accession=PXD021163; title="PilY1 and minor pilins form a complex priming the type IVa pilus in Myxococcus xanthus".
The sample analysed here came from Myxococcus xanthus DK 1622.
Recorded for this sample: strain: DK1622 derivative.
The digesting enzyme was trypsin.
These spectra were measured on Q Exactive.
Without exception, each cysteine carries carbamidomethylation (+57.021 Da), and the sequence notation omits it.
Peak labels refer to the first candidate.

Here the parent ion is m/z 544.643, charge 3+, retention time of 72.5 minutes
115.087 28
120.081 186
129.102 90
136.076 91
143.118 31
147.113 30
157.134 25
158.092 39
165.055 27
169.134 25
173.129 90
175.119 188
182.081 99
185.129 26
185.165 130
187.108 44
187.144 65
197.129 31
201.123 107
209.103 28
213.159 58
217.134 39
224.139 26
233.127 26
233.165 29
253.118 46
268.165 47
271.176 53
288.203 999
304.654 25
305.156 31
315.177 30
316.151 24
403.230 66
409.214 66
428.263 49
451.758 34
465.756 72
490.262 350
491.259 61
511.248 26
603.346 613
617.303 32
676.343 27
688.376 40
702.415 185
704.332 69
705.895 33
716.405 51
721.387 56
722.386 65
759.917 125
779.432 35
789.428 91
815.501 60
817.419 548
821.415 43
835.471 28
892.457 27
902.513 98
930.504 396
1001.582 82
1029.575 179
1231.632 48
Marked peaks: [(136.076, "imm Y"), (158.092, "y1-17"), (173.129, "a2"), (175.119, "y1"), (185.165, "internal-LV-28"), (201.123, "b2"), (213.159, "internal-LV"), (271.176, "y2-17"), (288.203, "y2"), (315.177, "internal-SAR"), (316.151, "internal-ISD"), (403.230, "y3"), (409.214, "b7^2"), (428.263, "b4"), (465.756, "b8^2"), (490.262, "y4"), (603.346, "y5"), (688.376, "b6"), (702.415, "y6"), (716.405, "y12^2"), (759.917, "y13^2"), (789.428, "a7"), (815.501, "y7"), (817.419, "b7"), (902.513, "a8"), (930.504, "b8"), (1001.582, "a9"), (1029.575, "b9")]
Peptide matches:
- LSARPYELVISDLR, 99%
Matched intensity: 75%
Bond coverage: 11 of 13
Protein: Sigma-54 dependent DNA-binding reponse regulator (MXAN_3811, Q1D5T0)
Residues: 51-64
Species: Myxococcus xanthus
Order not shown by the fragments: A3-R4, P5-Y6